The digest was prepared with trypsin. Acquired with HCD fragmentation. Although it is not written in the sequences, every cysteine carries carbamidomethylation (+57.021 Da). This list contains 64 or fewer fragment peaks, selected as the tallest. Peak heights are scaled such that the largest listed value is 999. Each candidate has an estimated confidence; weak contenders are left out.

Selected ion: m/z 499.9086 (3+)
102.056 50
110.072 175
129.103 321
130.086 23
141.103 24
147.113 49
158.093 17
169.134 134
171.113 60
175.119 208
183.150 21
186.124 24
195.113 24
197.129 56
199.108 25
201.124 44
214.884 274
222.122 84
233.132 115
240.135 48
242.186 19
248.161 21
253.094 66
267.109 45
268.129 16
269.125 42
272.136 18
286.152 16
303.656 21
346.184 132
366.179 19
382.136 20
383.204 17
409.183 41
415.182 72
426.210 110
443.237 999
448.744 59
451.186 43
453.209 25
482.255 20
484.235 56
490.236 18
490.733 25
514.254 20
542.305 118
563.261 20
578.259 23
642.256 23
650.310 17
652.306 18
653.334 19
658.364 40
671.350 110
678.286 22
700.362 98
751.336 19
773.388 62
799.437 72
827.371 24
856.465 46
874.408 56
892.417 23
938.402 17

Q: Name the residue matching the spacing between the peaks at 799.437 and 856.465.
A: The residue mass of glycine (G) is 57.021, which matches the gap of 57.028.

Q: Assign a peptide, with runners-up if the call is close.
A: M[Oxidation]LDHEGKEVPGNR
Estimated probability: 0.99

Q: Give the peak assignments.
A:
| m/z | ion |
|---|---|
| 102.056 | imm E |
| 110.072 | imm H |
| 158.093 | y1-NH3 |
| 175.119 | y1 |
| 186.124 | internal GK |
| 197.129 | b2-CH4SO |
| 222.122 | y4^2 |
| 233.132 | a2 |
| 253.094 | internal DH |
| 267.109 | internal HE |
| 269.125 | internal PGN |
| 272.136 | y2-NH3 |
| 346.184 | y3 |
| 366.179 | internal LDH |
| 382.136 | internal DHE |
| 426.210 | y4-NH3 |
| 443.237 | y4 |
| 542.305 | y5 |
| 578.259 | b5-CH4SO |
| 642.256 | b5 |
| 653.334 | y6-H2O |
| 671.350 | y6 |
| 799.437 | y7 |
| 827.371 | b7 |
| 856.465 | y8 |
| 892.417 | b8-CH4SO |
| 938.402 | b8-H2O |